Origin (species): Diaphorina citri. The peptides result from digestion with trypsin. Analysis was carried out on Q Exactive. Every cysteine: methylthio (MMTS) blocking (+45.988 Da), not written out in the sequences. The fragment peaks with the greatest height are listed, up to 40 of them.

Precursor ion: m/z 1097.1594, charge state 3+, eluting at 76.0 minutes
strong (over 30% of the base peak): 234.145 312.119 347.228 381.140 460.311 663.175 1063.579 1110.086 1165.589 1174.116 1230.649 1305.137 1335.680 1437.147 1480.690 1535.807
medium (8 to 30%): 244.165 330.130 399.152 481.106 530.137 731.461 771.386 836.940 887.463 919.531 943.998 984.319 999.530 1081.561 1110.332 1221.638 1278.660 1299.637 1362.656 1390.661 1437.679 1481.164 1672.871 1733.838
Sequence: EAESCDCLQGFQLTHSLGGGTGSGMGTLLISK
Posterior probability: 99%
Other possibilities: nothing close
Formula: C135H221N37O48S5; Calculated mass: 3288.4593 Da; Source protein: Tubulin beta chain (LOC103517423, A0A1S3DFH4); Residues: 123-154; Organism: Diaphorina citri; Observed mass: 3288.456 Da
Peak labels:
234.145	y2
347.228	y3
460.311	y4
731.461	y7
919.531	y9
1063.579	y11
1221.638	y13
1278.660	y14
1335.680	y15
1535.807	y17
1672.871	y18
836.940	y18++
887.463	y19++
943.998	y20++
1081.561	y22++
1110.086	y23++
1174.116	y24++
1230.649	y25++
1305.137	y26++
1362.656	y27++
1437.147	y28++
1480.690	y29++
330.130	b3
999.530	y21-NH3++
1165.589	y24-NH3++
312.119	b3-H2O
399.152	b4-H2O
663.175	b6-H2O
1110.332	b10-H2O
481.106	int(ESCD)